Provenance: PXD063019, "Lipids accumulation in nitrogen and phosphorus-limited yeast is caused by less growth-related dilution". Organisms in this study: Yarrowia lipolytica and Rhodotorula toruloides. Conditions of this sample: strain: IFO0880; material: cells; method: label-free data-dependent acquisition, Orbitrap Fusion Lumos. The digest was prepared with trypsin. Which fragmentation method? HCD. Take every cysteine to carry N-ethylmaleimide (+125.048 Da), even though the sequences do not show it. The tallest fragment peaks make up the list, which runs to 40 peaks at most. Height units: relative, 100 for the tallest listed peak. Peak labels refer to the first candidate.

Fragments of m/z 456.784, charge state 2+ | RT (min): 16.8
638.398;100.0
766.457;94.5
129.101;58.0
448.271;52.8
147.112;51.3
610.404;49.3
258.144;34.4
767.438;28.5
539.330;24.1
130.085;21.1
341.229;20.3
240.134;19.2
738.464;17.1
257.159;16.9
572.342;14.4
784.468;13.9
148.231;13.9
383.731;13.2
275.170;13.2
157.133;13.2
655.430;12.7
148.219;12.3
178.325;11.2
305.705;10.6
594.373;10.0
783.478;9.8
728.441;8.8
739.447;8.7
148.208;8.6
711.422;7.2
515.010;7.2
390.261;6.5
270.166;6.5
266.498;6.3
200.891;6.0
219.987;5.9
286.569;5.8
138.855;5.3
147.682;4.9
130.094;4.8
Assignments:
  638.398 b6
  766.457 b7
  129.101 y1-H2O
  448.271 precursor-NH3²⁺
  147.112 y1
  610.404 a6
  258.144 y2-NH3
  539.330 b5
  130.085 y1-NH3
  341.229 b3
  738.464 a7
  257.159 y2-H2O
  572.342 y5
  383.731 b7²⁺
  275.170 y2
  157.133 a2
  728.441 y6
  270.166 b5²⁺
Top candidate: ALRPTVQK
Conf.: high, 98%
Elemental formula: C40H73N13O11; Calculated mass: 911.5553 Da; Cleavages seen: 5 of 7; Precursor neutral mass: 911.553 Da; Peptide ends: one end was not made by the enzyme; Residues the ladder does not order: A1-L2, P4-T5